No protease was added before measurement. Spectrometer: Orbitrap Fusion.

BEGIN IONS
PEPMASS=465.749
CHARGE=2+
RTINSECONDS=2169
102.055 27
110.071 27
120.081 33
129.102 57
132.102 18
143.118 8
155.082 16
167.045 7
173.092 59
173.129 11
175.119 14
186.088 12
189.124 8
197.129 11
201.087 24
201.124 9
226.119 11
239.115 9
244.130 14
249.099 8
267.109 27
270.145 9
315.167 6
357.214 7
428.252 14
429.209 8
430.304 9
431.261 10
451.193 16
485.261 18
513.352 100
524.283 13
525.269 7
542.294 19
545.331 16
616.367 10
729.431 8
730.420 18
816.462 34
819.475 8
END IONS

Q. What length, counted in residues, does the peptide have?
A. Residues: 9.

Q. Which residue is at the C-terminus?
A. Residue: leucine or isoleucine (L/I).

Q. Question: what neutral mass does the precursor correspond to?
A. The value is 929.483 Da, the product of (m/z − 1.00728) and 2.

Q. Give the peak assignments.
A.
  132.10 y1+
  189.12 y2+
  430.30 y4+
  545.33 y5+
  616.37 y6+
  201.09 b2+
  173.09 a2+
  315.17 internal ADK
  357.21 internal DKL
  428.25 internal ADKL
  429.21 internal NADK
  102.06 imm. E

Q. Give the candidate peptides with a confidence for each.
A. AENADKLGI
Confidence in the match: firm

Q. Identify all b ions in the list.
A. b2.

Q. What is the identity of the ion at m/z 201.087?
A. m/z 201.087: b2+, the first 2 residues (AE), charge 1+.